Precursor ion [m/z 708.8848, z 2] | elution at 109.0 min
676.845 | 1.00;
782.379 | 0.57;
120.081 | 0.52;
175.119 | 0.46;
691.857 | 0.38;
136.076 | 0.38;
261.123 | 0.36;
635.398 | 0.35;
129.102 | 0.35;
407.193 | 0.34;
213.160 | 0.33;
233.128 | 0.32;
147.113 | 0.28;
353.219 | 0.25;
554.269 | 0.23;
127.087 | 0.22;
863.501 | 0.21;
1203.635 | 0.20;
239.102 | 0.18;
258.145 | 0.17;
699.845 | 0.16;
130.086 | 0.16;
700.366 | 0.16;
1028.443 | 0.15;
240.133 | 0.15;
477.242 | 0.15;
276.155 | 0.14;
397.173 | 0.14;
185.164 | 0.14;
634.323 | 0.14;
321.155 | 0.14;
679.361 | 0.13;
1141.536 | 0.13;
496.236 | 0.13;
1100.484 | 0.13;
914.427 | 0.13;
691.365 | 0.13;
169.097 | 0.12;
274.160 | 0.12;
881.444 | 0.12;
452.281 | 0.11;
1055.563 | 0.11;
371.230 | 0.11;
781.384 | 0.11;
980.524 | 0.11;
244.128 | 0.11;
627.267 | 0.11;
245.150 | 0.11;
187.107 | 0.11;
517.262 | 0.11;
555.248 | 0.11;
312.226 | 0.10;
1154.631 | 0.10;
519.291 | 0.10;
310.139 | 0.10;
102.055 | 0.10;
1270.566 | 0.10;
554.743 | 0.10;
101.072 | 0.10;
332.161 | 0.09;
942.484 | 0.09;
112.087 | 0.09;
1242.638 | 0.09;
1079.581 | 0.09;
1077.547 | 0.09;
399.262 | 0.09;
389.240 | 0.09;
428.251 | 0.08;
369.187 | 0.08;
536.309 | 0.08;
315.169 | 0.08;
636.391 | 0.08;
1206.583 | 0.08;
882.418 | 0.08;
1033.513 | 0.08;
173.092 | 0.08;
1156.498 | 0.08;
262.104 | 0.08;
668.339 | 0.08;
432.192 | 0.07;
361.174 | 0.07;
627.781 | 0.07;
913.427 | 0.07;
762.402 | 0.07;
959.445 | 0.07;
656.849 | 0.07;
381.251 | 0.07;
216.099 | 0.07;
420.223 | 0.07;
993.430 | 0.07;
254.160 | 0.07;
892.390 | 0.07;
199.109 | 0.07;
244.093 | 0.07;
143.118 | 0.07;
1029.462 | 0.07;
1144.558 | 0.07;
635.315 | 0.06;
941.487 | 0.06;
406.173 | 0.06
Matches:
#1 [+57.0215]-RPQDLDVVVYR [likely]
Ion assignments: 175.12 = y1 +R, 536.31 = y4 +VVY, 635.40 = y5 +V, 863.50 = y7 +LD, 1203.64 = y10 +PQD, 554.27 = b4, 782.38 = b6 +LD, 881.44 = b7 +V, 980.52 = b8 +V, 1079.58 = b9 +V, 1242.64 = b10 +Y, 321.16 = y2-NH3, 420.22 = y3-NH3, 519.29 = y4-NH3, 700.37 = precursor-NH3++, 101.07 = immonium Q, 112.09 = immonium R-NH3, 136.08 = immonium Y

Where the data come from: Proteins were cut into peptides with trypsin. Spectra were acquired by HCD fragmentation; the instrument was Q Exactive.